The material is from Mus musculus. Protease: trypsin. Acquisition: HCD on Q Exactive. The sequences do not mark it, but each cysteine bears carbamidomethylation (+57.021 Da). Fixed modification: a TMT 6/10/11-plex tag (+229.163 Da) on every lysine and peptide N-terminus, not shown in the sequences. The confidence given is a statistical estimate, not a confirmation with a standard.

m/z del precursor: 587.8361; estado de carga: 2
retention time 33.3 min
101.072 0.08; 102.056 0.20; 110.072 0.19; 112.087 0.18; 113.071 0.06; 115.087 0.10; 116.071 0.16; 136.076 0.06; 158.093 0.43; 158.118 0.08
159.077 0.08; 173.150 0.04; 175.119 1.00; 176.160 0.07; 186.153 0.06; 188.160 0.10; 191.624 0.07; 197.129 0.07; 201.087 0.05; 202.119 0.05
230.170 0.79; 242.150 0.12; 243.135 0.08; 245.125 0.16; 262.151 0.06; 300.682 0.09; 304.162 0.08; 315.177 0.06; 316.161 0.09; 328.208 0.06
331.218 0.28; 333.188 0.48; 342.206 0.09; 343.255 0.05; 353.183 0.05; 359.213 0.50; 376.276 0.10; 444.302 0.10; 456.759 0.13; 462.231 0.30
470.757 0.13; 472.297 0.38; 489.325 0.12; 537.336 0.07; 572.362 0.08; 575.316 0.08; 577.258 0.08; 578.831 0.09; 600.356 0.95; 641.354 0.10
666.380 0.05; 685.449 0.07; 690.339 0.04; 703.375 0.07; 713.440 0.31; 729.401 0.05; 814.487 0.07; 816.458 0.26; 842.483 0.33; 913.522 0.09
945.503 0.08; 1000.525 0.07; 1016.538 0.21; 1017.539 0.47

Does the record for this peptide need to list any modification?
None to report.

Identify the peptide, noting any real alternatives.
  ELQIEASR - 99%

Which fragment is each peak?
101.072 imm(Q); 102.056 imm(E); 112.087 imm(R-NH3); 158.093 y1-NH3; 159.077 AS internal; 175.119 y1; 201.087 EA internal; 230.170 tag ion; 242.150 LQ internal; 243.135 IE internal; 245.125 y2-NH3; 262.151 y2; 315.177 y3-H2O; 316.161 y3-NH3; 331.218 a1; 333.188 y3; 359.213 b1; 444.302 a2; 462.231 y4; 472.297 b2; 572.362 a3; 575.316 y5; 578.831 precursor-H2O++; 600.356 b3; 685.449 a4; 703.375 y6; 713.440 b4; 814.487 a5; 816.458 y7; 842.483 b5; 913.522 b6

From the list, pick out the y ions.
y1, y2, y3, y4, y5, y6 and y7.

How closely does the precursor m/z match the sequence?
By calculation the m/z is 587.8351, which means an error of +1.7 ppm.

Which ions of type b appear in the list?
b1, b2, b3, b4, b5 and b6.

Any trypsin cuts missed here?
No missed cleavages.